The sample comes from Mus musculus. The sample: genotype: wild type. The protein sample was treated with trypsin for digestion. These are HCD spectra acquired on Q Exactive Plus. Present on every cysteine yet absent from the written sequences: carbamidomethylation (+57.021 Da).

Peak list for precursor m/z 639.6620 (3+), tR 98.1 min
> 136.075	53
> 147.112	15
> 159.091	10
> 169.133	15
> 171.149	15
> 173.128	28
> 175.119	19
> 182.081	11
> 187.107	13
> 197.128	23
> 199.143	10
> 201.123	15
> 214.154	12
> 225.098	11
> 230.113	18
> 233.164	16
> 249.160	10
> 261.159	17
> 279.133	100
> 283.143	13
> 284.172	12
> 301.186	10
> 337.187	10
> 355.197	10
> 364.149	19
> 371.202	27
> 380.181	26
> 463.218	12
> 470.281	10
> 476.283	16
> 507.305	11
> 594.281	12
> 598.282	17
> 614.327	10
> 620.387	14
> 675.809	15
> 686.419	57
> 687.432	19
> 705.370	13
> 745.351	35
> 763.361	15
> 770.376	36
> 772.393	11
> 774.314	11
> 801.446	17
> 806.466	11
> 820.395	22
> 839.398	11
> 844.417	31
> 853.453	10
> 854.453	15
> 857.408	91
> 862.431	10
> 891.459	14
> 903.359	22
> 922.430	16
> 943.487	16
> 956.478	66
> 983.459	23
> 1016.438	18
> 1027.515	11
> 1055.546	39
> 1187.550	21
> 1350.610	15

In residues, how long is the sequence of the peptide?
18 amino acid residues.

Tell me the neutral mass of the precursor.
The neutral mass is 1915.964 Da, from (m/z − 1.00728) × 3.

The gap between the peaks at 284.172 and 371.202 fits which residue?
Gap of 87.030 observed, consistent with residue mass 87.032 for serine (S).

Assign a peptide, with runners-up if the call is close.
QGTLSEFVVVSGNEVSHK (confidence 99%)

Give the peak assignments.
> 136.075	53 n/a
> 147.112	15 y1
> 159.091	10 n/a
> 169.133	15 n/a
> 171.149	15 n/a
> 173.128	28 n/a
> 175.119	19 n/a
> 182.081	11 n/a
> 187.107	13 n/a
> 197.128	23 n/a
> 199.143	10 n/a
> 201.123	15 n/a
> 214.154	12 n/a
> 225.098	11 n/a
> 230.113	18 n/a
> 233.164	16 n/a
> 249.160	10 n/a
> 261.159	17 n/a
> 279.133	100 n/a
> 283.143	13 n/a
> 284.172	12 y2
> 301.186	10 n/a
> 337.187	10 n/a
> 355.197	10 n/a
> 364.149	19 internal SEF
> 371.202	27 y3
> 380.181	26 n/a
> 463.218	12 internal SEFV
> 470.281	10 n/a
> 476.283	16 n/a
> 507.305	11 n/a
> 594.281	12 n/a
> 598.282	17 b6-18
> 614.327	10 n/a
> 620.387	14 n/a
> 675.809	15 n/a
> 686.419	57 n/a
> 687.432	19 n/a
> 705.370	13 n/a
> 745.351	35 b7-18
> 763.361	15 b7
> 770.376	36 y7
> 772.393	11 n/a
> 774.314	11 n/a
> 801.446	17 n/a
> 806.466	11 n/a
> 820.395	22 n/a
> 839.398	11 y8-18
> 844.417	31 b8-18
> 853.453	10 n/a
> 854.453	15 n/a
> 857.408	91 y8
> 862.431	10 b8
> 891.459	14 n/a
> 903.359	22 n/a
> 922.430	16 n/a
> 943.487	16 b9-18
> 956.478	66 y9
> 983.459	23 n/a
> 1016.438	18 n/a
> 1027.515	11 n/a
> 1055.546	39 y10
> 1187.550	21 n/a
> 1350.610	15 n/a

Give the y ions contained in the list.
y1, y2, y3, y7, y8, y9 and y10.

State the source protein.
NAD(P)H oxidoreductase RTN4IP1, mitochondrial (Rtn4ip1, Q924D0), residues 152 to 169.